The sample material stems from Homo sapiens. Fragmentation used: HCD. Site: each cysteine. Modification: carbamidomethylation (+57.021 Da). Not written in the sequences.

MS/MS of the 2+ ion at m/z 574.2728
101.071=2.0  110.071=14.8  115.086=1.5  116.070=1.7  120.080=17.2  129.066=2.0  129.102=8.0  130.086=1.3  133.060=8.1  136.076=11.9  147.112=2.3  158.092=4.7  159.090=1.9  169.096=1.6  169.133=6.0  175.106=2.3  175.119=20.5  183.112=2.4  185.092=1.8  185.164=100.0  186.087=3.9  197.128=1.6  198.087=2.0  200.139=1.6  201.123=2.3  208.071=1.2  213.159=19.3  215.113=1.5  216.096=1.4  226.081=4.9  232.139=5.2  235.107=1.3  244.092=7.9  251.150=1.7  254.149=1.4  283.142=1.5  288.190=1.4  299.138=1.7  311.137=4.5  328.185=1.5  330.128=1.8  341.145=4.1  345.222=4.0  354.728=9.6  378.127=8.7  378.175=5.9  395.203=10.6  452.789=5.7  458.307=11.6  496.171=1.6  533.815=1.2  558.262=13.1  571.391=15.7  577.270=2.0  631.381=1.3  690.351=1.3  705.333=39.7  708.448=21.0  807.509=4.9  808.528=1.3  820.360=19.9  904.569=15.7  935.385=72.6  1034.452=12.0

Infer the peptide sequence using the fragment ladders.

Taking the precursor at m/z 574.2728 with its charge of 2+, we get a neutral mass of 1146.531 Da.

The y series is read from the C-terminus and starts from water plus a proton (19.018):
y1 175.119: +156.101 = R
y2 232.139: +57.020 = G
y3 395.203: +163.064 = Y
y4 558.262: +163.059 = Y
y5 705.333: +147.071 = F
y6 820.360: +115.027 = D
y7 935.385: +115.025 = D
y8 1034.452: +99.067 = V
From the final y ion to the whole peptide (MH+): 113.09 = L/I

Starting from a proton (1.007), the b series reads from the N-terminus:
b2 213.159: +212.152 = a gap that could be L/I + V
b3 328.185: +115.026 = D

The peptide assignment is LVDDFYYGR, for which the calculated mass is 1146.535 Da. The ladders do not distinguish L from I.

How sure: very strong
Ions assigned: 120.080 (immonium F) | 136.076 (immonium Y) | 158.092 (y1-NH3+) | 175.119 (y1+) | 185.164 (a2+) | 213.159 (b2+) | 215.113 (y2-NH3+) | 232.139 (y2+) | 283.142 (FY-CO internal) | 311.137 (FY internal) | 328.185 (b3+) | 330.128 (VDD internal) | 378.127 (DDF internal) | 378.175 (y3-NH3+) | 395.203 (y3+) | 558.262 (y4+) | 705.333 (y5+) | 820.360 (y6+) | 935.385 (y7+) | 1034.452 (y8+)